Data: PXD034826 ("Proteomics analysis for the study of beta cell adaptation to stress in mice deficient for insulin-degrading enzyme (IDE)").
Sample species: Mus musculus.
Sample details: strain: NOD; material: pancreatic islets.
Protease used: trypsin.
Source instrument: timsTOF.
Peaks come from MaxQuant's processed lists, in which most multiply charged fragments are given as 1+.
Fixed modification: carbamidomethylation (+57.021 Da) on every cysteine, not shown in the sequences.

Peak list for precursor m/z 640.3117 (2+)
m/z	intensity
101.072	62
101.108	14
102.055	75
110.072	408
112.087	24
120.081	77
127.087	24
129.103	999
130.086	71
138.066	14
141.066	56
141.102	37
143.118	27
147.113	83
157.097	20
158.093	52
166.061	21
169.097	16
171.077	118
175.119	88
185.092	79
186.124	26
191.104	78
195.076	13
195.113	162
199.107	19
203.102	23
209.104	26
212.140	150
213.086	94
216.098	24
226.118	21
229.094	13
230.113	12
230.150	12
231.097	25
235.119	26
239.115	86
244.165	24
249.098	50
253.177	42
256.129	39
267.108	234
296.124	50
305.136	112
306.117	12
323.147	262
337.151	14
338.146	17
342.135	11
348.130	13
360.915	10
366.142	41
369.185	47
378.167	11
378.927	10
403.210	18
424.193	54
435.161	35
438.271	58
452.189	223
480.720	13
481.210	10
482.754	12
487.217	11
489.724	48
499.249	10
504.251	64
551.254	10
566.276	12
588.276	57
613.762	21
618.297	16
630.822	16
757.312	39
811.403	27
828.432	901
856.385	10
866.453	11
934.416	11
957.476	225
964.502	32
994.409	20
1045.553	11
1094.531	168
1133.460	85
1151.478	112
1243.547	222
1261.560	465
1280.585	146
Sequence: NAHEPQVTGGNR
How sure: 99%
Molecular formula: C51H82N20O19; Calculated monoisotopic mass: 1278.6065 Da; Share of listed intensity explained: 39%; Cleavages seen: 6 of 11; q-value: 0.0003; Protein match: Glutamate-rich protein 5 (Erich5, Q8K0S2); Location: 279-290
Labelled peaks: {"101.072": "Imm-Q", "102.055": "Imm-E", "110.072": "Imm-H", "112.087": "Imm-R-NH3", "158.093": "a2", "175.119": "y1", "216.098": "internal-TGG", "229.094": "internal-GGN", "305.136": "b3-H2O", "306.117": "b3-NH3", "323.147": "b3", "338.146": "internal-AHE", "403.210": "y4", "424.193": "a4", "435.161": "b4-NH3", "452.189": "b4", "504.251": "y5", "811.403": "y8-NH3", "828.432": "y8", "957.476": "y9", "1094.531": "y10"}